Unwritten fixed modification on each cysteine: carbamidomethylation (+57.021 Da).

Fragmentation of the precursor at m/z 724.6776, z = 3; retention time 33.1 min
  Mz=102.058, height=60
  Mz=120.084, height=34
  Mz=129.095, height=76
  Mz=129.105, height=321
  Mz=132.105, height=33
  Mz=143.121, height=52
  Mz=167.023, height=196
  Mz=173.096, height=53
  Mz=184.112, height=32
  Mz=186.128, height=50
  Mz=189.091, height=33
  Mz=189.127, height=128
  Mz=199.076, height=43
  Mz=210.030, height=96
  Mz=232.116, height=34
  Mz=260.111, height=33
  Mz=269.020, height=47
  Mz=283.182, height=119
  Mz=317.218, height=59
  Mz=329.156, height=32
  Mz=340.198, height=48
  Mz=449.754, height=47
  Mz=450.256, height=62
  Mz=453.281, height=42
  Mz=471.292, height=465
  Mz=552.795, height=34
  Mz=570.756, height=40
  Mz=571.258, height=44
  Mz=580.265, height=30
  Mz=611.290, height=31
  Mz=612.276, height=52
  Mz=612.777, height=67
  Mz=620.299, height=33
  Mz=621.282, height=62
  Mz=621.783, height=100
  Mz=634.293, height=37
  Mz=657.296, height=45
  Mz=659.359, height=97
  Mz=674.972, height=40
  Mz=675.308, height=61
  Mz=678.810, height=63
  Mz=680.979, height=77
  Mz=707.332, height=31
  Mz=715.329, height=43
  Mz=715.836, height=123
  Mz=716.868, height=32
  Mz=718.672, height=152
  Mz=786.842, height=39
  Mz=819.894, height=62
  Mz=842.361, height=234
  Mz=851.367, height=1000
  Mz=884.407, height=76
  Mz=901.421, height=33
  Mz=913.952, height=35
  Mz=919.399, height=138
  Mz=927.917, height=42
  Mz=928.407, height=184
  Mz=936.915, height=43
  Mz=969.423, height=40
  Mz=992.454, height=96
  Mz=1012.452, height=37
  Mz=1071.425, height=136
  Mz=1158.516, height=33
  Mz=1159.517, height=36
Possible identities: {"ESEGLEREGEEQRGDPGKGL": 0.60}
Observed mass: 2171.011 Da
Ion assignments:
m/z 317.218: y3
m/z 329.156: internal-RGD
m/z 340.198: internal-PGKG
m/z 471.292: y5
m/z 718.672: precursor-H2O³⁺
m/z 819.894: y15-H2O²⁺
m/z 842.361: b15-H2O²⁺
m/z 851.367: b15²⁺
m/z 913.952: y17²⁺
m/z 919.399: b17-H2O²⁺
m/z 928.407: b17²⁺
m/z 969.423: b9-H2O
m/z 992.454: b18²⁺
m/z 1012.452: b19-NH3²⁺

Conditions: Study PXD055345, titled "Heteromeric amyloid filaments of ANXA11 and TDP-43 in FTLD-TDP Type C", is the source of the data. Origin (species): Homo sapiens. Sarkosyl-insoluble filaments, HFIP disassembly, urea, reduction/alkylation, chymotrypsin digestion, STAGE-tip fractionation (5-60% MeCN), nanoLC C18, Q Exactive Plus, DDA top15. Sample conditions: material: prefrontal cortex, sarkosyl-insoluble filament extract; clinical group: FTLD-TDP type C; extract: sarkosyl-insoluble, chymotrypsin digest; fraction: 1. Digested with chymotrypsin. Measured on Q Exactive Plus (HCD).